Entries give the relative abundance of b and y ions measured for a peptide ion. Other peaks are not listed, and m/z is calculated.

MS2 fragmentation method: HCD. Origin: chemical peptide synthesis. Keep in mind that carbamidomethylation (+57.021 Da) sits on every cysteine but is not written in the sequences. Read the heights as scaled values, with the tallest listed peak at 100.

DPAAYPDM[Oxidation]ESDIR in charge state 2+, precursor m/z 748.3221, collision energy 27
175.119 2 y1
213.087 10 b2
284.124 46 b3
288.203 19 y2
355.161 75 b4
441.187 1 y7^2+
489.713 14 y8^2+
518.225 40 b5
571.245 14 y9^2+
606.764 1 y10^2+
615.277 1 b6
619.305 2 y5
642.282 1 y11^2+
690.809 3 y12^2+
766.340 5 y6
877.340 1 b8
881.367 4 y7
978.420 100 y8
1093.414 1 b10
1141.483 35 y9
1208.441 1 b11
1212.520 13 y10
1283.557 4 y11
1321.525 1 b12

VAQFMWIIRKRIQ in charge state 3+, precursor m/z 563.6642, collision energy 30
147.076 33 y1
171.113 21 b2
260.160 6 y2
299.171 7 b3
463.817 5 y7^2+
556.856 17 y8^2+
622.376 20 y9^2+
695.911 74 y10^2+
759.940 100 y11^2+
795.458 66 y12^2+

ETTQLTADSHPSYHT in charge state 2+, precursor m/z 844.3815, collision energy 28
231.098 11 b2
257.124 19 y2
332.145 6 b3
420.188 4 y3
460.204 26 b4
507.220 6 y4
558.241 5 y10^2+
573.288 20 b5
604.273 82 y5
614.783 8 y11^2+
674.336 6 b6
678.813 13 y12^2+
729.336 31 y13^2+
741.331 12 y6
745.373 3 b7
779.860 8 y14^2+
784.852 19 b14^2+
828.363 28 y7
860.400 4 b8
943.390 28 y8
947.432 2 b9
1014.428 48 y9
1084.491 13 b10
1115.475 100 y10
1228.559 43 y11
1268.575 2 b12
1356.618 8 y12
1431.639 5 b13
1457.666 4 y13

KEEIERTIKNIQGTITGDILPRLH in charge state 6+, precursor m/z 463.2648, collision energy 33
156.077 29 y1
258.145 4 b2
261.661 11 y4^2+
269.161 5 y2
318.203 10 y5^2+
341.198 3 y9^3+
374.745 5 y6^2+
387.187 6 b3
393.211 1 b6^2+
414.566 1 b10^3+
425.262 4 y3
431.582 1 y12^3+
432.259 6 y7^2+
443.735 1 b7^2+
452.261 3 b11^3+
460.769 21 y8^2+
474.268 1 y13^3+
494.947 1 b12^3+
500.271 8 b4
500.277 8 b8^2+
511.293 7 y9^2+
513.954 1 b13^3+
522.315 100 y4
547.637 5 b14^3+
564.325 5 b9^2+
585.332 1 b15^3+
621.346 5 b10^2+
635.399 28 y5
677.888 5 b11^2+
741.917 2 b12^2+
748.483 5 y6
770.428 2 b13^2+
820.952 4 b14^2+
863.510 2 y7
920.531 1 y8
999.547 2 b8

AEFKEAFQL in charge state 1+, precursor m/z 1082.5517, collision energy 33
201.087 41 b2
260.160 6 y2
348.155 37 b3
407.229 3 y3
476.250 59 b4
605.293 100 b5
607.309 2 y5
676.330 93 b6
735.404 20 y6
823.398 44 b7
882.472 14 y7
951.457 19 b8

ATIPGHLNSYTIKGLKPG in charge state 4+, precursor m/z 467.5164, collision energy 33
173.092 100 y2
300.197 10 y6^2+
301.187 10 y3
471.293 20 y5
476.605 16 y13^3+
495.612 12 y14^3+
527.963 69 y15^3+
589.332 6 y11^2+
599.388 22 y6
645.874 8 y12^2+
714.404 7 y13^2+
742.915 6 y14^2+
791.441 11 y15^2+
813.519 7 y8

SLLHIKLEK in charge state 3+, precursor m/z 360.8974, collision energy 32
147.113 31 y1
201.123 15 b2
276.155 17 y2
315.713 1 y5^2+
384.242 100 y6^2+
389.239 38 y3
440.784 29 y7^2+
451.266 3 b4
497.326 3 y8^2+
517.334 31 y4
564.350 1 b5
630.419 47 y5
767.477 13 y6
880.561 1 y7